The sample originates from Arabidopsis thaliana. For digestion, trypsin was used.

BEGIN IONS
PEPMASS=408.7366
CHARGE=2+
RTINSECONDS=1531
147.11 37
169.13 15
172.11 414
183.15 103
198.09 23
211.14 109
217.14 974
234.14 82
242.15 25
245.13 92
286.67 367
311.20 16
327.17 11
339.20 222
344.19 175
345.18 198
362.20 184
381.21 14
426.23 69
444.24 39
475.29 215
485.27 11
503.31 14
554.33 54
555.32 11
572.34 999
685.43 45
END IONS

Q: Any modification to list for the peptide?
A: Nope.

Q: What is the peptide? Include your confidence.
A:
#1 MLPLQSK (prob. 99%)

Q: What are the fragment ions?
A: 147.11 (y1 +K); 234.14 (y2 +S); 362.20 (y3 +Q); 475.29 (y4 +L); 572.34 (y5 +P); 286.67 (y5²⁺); 685.43 (y6 +L); 245.13 (b2 +ML); 344.19 (y3-H2O); 345.18 (y3-NH3); 554.33 (y5-H2O); 217.14 (a2); 183.15 (internal-LP-CO); 211.14 (internal-LP); 242.15 (internal-LQ); 339.20 (internal-PLQ); 426.23 (internal-PLQS)

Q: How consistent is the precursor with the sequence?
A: The mass error is +1.4 ppm, as the calculated m/z is 408.7360.